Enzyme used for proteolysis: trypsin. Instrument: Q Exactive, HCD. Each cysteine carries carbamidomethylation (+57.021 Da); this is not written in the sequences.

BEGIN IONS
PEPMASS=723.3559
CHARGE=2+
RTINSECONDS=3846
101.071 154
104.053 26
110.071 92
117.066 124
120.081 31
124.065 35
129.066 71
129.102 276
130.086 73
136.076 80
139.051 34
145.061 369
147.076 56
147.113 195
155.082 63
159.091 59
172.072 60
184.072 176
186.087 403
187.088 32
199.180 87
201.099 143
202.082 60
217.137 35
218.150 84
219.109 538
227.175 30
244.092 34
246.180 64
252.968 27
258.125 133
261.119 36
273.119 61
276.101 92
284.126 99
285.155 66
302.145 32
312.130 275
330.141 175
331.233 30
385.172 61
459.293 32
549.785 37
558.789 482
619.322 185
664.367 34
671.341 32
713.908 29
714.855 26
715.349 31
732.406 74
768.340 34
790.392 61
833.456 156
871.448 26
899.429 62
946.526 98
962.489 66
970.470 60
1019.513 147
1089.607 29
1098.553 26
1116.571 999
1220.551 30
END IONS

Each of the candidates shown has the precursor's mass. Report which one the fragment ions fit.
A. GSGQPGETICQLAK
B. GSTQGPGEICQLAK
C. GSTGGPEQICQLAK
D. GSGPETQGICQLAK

The answer is A.

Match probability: 99%
Fragment matches: {"101.071": "immonium Q", "117.066": "a2", "129.102": "y1-H2O", "130.086": "y1-NH3", "145.061": "b2", "147.113": "y1", "155.082": "internal PG", "184.072": "b3-H2O", "186.087": "internal GQ", "202.082": "b3", "218.150": "y2", "273.119": "internal SGQ", "284.126": "internal PGE", "302.145": "a4", "312.130": "b4-H2O", "330.141": "b4", "331.233": "y3", "385.172": "internal PGET", "459.293": "y4", "549.785": "y10-H2O(2+)", "558.789": "y10(2+)", "619.322": "y5", "732.406": "y6", "833.456": "y7", "962.489": "y8", "1019.513": "y9", "1098.553": "y10-H2O", "1116.571": "y10"}